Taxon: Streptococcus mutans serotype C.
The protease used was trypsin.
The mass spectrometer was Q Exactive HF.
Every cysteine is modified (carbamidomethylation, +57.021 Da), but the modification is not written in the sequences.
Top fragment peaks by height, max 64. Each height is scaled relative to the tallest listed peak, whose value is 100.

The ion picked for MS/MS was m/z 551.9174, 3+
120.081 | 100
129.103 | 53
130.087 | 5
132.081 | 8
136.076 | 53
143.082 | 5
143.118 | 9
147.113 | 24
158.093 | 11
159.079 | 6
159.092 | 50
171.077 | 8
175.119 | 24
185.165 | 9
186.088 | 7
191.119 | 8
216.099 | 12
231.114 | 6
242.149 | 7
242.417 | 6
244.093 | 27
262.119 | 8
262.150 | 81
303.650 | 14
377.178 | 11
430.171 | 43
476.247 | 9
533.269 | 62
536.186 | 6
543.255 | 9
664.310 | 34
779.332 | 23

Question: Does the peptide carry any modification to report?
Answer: None to report.

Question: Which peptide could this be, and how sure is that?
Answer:
1. NEWLFNADMGVDSR	99%

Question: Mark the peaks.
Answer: {"imm. F": 120.081, "y1-NH3": 158.093, "imm. W": 159.092, "y1": 175.119, "int NA": 186.088, "a2": 216.099, "b2": 244.093, "int FN": 262.119, "y2": 262.150, "y3": 377.178, "b3": 430.171, "y4": 476.247, "y5": 533.269, "b4": 543.255, "y6": 664.310, "y7": 779.332}

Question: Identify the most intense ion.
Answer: m/z 120.081, ion imm. F, the immonium ion of phenylalanine.

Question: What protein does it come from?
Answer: Trk system potassium uptake protein TrkA (IGS65_000925, A0AAX1K3D4), residues 105 to 118.

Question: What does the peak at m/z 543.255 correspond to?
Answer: m/z: 543.255 | Ion: b4 | Description: the first 4 residues (NEWL), charge 1+